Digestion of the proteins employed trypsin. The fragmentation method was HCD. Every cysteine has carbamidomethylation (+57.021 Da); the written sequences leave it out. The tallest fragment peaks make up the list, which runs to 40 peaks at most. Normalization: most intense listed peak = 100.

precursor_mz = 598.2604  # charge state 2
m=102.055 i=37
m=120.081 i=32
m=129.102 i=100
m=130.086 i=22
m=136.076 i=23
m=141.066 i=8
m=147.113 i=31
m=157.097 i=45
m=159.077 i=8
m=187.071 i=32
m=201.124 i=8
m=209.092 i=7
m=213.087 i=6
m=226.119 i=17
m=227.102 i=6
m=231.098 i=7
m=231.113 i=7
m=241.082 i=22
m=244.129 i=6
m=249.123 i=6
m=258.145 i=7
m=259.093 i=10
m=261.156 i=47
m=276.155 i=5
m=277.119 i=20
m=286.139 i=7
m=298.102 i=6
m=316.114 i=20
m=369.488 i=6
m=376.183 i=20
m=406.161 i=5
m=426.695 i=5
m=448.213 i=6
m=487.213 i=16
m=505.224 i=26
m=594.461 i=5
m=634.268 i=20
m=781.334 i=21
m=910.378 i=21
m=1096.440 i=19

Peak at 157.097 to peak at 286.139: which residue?
Taking the difference yields 129.042, in agreement with glutamate (E), residue mass 129.043.

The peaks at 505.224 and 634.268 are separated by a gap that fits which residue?
With a residue mass of 129.043, glutamate (E) matches the gap of 129.044.

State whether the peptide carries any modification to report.
No, none to report.

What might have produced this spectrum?
1) VGEEFEEDNK 0.99

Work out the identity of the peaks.
y1 (147.113), y2 (261.156), y3 (376.183), y4 (505.224), y5 (634.268), y6 (781.334), y7 (910.378), y9 (1096.440), b2 (157.097), b3 (286.139), y1-NH3 (130.086), y2-NH3 (244.129), y4-H2O (487.213), a2 (129.102), a3 (258.145), internal GE-CO (159.077), internal GE (187.071), internal EE-CO (231.098), internal EE-H2O (241.082), internal EF-CO (249.123), internal EE (259.093), internal EF (277.119), internal GEE-H2O (298.102), internal GEE (316.114), internal EEF (406.161), immonium E (102.055), immonium F (120.081)

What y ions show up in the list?
y1, y2, y3, y4, y5, y6, y7 and y9.